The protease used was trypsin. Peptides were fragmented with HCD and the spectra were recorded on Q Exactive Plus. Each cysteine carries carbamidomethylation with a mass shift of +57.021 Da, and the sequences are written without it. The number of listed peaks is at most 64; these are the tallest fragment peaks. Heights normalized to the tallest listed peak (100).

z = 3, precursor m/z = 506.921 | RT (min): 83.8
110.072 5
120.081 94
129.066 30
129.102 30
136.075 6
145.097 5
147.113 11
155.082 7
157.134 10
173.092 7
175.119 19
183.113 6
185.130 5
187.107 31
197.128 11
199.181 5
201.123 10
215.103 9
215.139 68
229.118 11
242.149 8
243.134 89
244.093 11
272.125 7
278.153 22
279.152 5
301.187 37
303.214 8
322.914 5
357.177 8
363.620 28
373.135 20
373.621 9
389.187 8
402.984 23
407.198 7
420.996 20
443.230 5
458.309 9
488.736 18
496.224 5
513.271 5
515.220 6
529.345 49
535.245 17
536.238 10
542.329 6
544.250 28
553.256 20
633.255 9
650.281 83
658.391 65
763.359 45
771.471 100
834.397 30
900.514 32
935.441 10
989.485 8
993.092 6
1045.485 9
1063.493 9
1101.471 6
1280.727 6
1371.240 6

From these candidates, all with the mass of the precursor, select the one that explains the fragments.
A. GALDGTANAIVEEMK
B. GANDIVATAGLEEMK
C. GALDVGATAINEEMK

C (GALDVGATAINEEMK).

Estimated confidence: secure, 99%
Fragment matches: 129.066 [b2+] | 129.102 [y1-H2O+] | 147.113 [y1+] | 242.149 [b3+] | 272.125 [int(DVG)] | 278.153 [y2+] | 357.177 [b4+] | 373.135 [int(NEE)] | 389.187 [y3-H2O+] | 407.198 [y3+] | 513.271 [b6+] | 536.238 [y4+] | 633.255 [y5-NH3+] | 650.281 [y5+] | 763.359 [y6+] | 834.397 [y7+] | 935.441 [y8+] | 1045.485 [y10-H2O+] | 1063.493 [y10+]
Apparently also in the isolation window: IEIEAIAVR [z=2] - 175.119 [y1+] | 243.134 [b2+] | 458.309 [y4+] | 529.345 [y5+] | 658.391 [y6+] | 771.471 [y7+] | 900.514 [y8+]